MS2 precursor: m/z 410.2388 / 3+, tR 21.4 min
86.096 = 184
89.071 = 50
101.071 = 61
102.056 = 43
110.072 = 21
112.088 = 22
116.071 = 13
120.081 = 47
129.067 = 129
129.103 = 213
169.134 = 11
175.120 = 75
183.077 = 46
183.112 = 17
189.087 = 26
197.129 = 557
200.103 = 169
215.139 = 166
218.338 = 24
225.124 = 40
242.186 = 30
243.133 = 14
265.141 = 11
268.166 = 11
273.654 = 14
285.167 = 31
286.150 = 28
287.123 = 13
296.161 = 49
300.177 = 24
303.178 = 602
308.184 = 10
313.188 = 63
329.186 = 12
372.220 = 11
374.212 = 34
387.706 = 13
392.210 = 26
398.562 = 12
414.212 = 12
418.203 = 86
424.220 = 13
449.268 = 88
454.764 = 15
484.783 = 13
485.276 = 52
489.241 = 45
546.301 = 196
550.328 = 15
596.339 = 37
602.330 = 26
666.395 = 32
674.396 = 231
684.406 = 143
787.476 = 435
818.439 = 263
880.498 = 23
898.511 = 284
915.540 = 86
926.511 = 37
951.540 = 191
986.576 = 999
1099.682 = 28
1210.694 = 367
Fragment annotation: 86.096 (imm(L/I)), 101.071 (imm(Q)), 102.056 (a1), 112.088 (imm(R-NH3)), 175.120 (y1), 200.103 (internal-AQ), 215.139 (a2), 225.124 (b2-H2O), 242.186 (internal-LK), 243.133 (b2), 265.141 (y4-NH3²⁺), 273.654 (y4²⁺), 285.167 (y2-H2O), 286.150 (y2-NH3), 296.161 (b3-H2O), 303.178 (y2), 313.188 (internal-IAQ), 329.186 (y5-NH3²⁺), 418.203 (y3), 424.220 (b4-H2O), 449.268 (y7-H2O²⁺), 454.764 (b8-H2O²⁺), 484.783 (y8-H2O²⁺), 485.276 (y8-NH3²⁺), 546.301 (y4), 550.328 (y9²⁺), 674.396 (y5), 787.476 (y6), 898.511 (y7-NH3), 915.540 (y7), 986.576 (y8)
Sequence: EIAQLKKDQR
How sure: confident, 99%
Mods: none | Calculated mass: 1227.6935 Da | Precursor mass error: +0.8 ppm | Intensity explained: 62% | Backbone bonds with an ion: 9 of 9 | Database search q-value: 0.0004 | Source protein: Kinesin-like protein KIF21A (KIF21A, Q7Z4S6) | Protein positions: 794-803 | Organism: Homo sapiens | Precursor neutral mass: 1227.695 Da | Residues whose order the peaks leave open: none

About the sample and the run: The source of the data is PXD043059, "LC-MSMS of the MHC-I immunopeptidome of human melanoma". Sample species: Homo sapiens. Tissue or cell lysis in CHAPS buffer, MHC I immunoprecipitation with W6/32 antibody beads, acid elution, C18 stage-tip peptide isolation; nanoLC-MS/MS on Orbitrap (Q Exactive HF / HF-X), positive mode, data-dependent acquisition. Experimental condition: extract: MHC class I immunoprecipitated peptides. The spectra come from peptides that were not subjected to protease digestion.